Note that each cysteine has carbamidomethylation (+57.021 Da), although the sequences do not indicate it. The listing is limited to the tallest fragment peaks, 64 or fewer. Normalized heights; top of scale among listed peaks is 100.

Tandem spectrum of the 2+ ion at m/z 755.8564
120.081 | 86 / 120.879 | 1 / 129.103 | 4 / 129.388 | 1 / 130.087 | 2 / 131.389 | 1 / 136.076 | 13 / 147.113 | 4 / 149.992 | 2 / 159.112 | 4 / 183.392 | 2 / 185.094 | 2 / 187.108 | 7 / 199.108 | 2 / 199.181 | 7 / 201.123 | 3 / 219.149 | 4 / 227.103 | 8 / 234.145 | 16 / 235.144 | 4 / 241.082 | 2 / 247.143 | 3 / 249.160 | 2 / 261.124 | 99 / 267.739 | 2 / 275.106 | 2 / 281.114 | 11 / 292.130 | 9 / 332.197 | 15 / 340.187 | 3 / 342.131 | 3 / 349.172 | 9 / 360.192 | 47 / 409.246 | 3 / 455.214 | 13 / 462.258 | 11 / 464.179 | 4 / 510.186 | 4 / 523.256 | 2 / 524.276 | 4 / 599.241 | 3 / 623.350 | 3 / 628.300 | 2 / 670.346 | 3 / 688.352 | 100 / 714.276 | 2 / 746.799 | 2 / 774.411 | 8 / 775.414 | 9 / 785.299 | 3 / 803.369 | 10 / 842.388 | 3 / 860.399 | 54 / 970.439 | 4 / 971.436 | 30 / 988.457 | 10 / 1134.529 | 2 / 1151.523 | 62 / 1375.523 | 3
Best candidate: (ac)-AFVYQGDPELDSK
Probability correct: 99%
Other candidates: n/a
Modifications: acetylation on the N-terminus | Calculated monoisotopic mass: 1509.6987 Da | Protein: BLOC-1-related complex subunit 8 homolog (LOC113496358, A0A7E5VSR7) | Precursor neutral mass: 1509.698 Da | Stretches of unproven order: A1-F2, G6-D7, P8-E9
Identified fragments:
m/z 147.113: y1+
m/z 234.145: y2+
m/z 349.172: y3+
m/z 462.258: y4+
m/z 688.352: y6+
m/z 860.399: y8+
m/z 988.457: y9+
m/z 1151.523: y10+
m/z 261.124: b2+
m/z 360.192: b3+
m/z 523.256: b4+
m/z 129.103: y1-H2O+
m/z 130.087: y1-NH3+
m/z 670.346: y6-H2O+
m/z 842.388: y8-H2O+
m/z 971.436: y9-NH3+
m/z 332.197: a3+
m/z 199.108: internal-PE-CO
m/z 219.149: internal-FV-CO
m/z 227.103: internal-PE
m/z 247.143: internal-FV
m/z 292.130: internal-YQ
m/z 340.187: internal-PEL
m/z 342.131: internal-DPE
m/z 455.214: internal-DPEL
m/z 464.179: internal-YQGD
m/z 120.081: Imm-F
m/z 136.076: Imm-Y

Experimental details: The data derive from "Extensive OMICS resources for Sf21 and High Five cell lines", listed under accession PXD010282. Species listed for the study: Spodoptera frugiperda and Trichoplusia ni. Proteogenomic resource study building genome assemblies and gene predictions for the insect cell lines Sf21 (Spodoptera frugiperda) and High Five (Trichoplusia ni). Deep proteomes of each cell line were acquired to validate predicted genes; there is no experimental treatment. Enzymatic digestion was performed using trypsin. The software merged each recognised isotope cluster into one peak at charge 1.